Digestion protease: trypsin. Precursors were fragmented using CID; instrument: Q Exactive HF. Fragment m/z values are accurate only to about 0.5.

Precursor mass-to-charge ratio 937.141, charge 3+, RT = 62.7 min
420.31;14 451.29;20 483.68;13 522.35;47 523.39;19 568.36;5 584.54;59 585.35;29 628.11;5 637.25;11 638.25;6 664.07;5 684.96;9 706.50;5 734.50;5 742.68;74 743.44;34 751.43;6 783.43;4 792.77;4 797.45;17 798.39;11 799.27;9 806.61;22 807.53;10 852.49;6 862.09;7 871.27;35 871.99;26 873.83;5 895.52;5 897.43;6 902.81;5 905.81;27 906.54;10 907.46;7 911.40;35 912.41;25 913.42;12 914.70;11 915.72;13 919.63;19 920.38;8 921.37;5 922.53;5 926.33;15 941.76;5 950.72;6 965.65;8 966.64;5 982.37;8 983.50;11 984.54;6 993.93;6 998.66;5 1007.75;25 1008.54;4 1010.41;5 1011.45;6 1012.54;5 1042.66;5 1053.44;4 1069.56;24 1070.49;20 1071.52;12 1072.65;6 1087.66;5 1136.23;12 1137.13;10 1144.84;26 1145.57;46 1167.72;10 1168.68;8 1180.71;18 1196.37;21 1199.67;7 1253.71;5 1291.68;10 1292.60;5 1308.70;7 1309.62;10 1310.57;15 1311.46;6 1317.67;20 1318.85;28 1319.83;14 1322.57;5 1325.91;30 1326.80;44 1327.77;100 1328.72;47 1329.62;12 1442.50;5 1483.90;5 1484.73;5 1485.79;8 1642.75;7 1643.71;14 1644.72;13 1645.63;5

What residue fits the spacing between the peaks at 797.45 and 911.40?
The separation is 113.95, consistent with asparagine (N) at residue mass 114.04.

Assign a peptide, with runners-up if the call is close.
[+304.2071]-DK[+304.2071]ISDSNDQESANC[+57.0215]DAK[+304.2071] (99%)

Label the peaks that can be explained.
420.31 is b1; 451.29 is y1; 522.35 is y2; 523.39 is y2 iso1; 584.54 is b5(2+); 637.25 is y3; 638.25 is y3 iso1; 684.96 is b7(2+); 742.68 is b8(2+); 797.45 is y4; 798.39 is y4 iso1; 806.61 is b9(2+); 852.49 is b2; 862.09 is b10-18(2+); 871.27 is b10(2+); 911.40 is y5; 912.41 is y5 iso1; 914.70 is b11(2+); 965.65 is b3; 966.64 is b3 iso1; 982.37 is y6; 1069.56 is y7; 1070.49 is y7 iso1; 1144.84 is b15(2+); 1167.72 is b5; 1168.68 is b5 iso1; 1309.62 is y9-17; 1326.80 is y9; 1483.90 is b8; 1484.73 is b8 iso1; 1642.75 is y12

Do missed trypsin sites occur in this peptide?
1 missed: after K2.

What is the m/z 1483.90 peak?
Ion b8 is the peak at m/z 1483.90: the first 8 residues (DKISDSND), charge 1+.